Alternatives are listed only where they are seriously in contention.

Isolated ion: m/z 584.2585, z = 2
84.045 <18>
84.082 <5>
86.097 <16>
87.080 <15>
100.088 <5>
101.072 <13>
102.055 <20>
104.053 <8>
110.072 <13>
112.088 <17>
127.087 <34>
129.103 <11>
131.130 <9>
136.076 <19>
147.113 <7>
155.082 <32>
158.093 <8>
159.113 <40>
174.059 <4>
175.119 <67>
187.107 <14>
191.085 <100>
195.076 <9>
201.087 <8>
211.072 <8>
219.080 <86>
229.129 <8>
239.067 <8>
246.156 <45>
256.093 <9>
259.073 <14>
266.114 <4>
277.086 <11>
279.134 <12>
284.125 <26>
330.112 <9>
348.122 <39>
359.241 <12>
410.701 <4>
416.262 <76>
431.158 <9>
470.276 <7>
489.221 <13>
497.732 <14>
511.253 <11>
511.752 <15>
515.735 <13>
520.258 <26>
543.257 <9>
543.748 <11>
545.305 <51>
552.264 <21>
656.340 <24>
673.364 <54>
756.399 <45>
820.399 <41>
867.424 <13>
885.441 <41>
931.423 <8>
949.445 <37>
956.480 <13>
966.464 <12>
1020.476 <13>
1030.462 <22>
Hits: {"M[Oxidation]AEM[Oxidation]QEGLAR": "near certain, 99%"}
PTMs: oxidation on M1 and oxidation on M4 | Elemental formula: C45H78N14O18S2 | Error: -3.0 ppm | Matched intensity: 72% | Bond coverage: 9 of 9 | Protein: Nucleoid-associated protein Pden_3648 (Pden_3648, A1B871) | Location: 24-33 | Order not fixed by the main ion series: none
Assignments:
84.05	E-H2O immonium
86.10	L/I immonium
101.07	Q immonium
102.06	E immonium
104.05	M immonium
112.09	R-NH3 immonium
155.08	b2-CH4SO+
158.09	y1-NH3+
175.12	y1+
191.09	a2+
201.09	int. AE
219.08	b2+
229.13	y2-NH3+
246.16	y2+
259.07	int. EM[Oxidation]-H2O
277.09	int. EM[Oxidation]
284.13	b3-CH4SO+
330.11	b3-H2O+
348.12	b3+
359.24	y3+
410.70	y7++
416.26	y4+
431.16	b4-CH4SO+
545.31	y5+
552.26	precursor-CH4SO++
656.34	y6-NH3+
673.36	y6+
756.40	y7-CH4SO+
820.40	y7+
885.44	y8-CH4SO+
931.42	y8-H2O+
949.45	y8+
956.48	y9-CH4SO+
1020.48	y9+

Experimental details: The sample was prepared from Paracoccus denitrificans PD1222. Recorded for this sample: strain: PD1222; material: cells; time: mid-exponential phase; extract: SDS lysate, tryptic peptides (SP3). Proteins were digested with trypsin. Measured on Q Exactive.